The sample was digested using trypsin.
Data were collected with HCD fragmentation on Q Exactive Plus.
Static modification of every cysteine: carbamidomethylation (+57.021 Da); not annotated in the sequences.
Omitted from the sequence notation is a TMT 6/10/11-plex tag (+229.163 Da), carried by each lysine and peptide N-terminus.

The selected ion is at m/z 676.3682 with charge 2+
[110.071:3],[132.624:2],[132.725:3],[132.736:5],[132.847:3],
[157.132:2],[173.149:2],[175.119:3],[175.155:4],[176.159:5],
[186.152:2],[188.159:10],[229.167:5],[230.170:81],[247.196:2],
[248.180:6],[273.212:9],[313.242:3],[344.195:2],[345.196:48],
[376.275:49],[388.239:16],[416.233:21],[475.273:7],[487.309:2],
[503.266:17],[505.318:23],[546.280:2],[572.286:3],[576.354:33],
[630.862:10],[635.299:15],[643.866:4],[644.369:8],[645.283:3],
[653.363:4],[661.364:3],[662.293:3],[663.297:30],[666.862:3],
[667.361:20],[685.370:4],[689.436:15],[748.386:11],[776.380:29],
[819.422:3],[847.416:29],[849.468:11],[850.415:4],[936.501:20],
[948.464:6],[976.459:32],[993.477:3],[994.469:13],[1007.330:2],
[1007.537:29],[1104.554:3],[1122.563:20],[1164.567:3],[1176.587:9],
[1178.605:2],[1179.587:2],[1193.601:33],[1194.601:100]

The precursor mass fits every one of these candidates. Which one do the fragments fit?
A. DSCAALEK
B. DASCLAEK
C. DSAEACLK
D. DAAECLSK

B. Matched b and y ion counts: 8 for A, 14 for B, 6 for C and 6 for D.

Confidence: 0.99
Fragment annotation: whole tag (230.170), y1 (376.275), b1 (345.196), y3 (576.354), b7 (976.459), b4 (663.297), b5 (776.380), y7 (1007.537), b6 (847.416), y2 (505.318), b2 (416.233), y6 (936.501), precursor-H2O^2+ (667.361), b3 (503.266), a2 (388.239), y4 (689.436), a4 (635.299), a5 (748.386), y5 (849.468), a3 (475.273), a7 (948.464), b4-H2O (645.283), a6 (819.422), y2-H2O (487.309)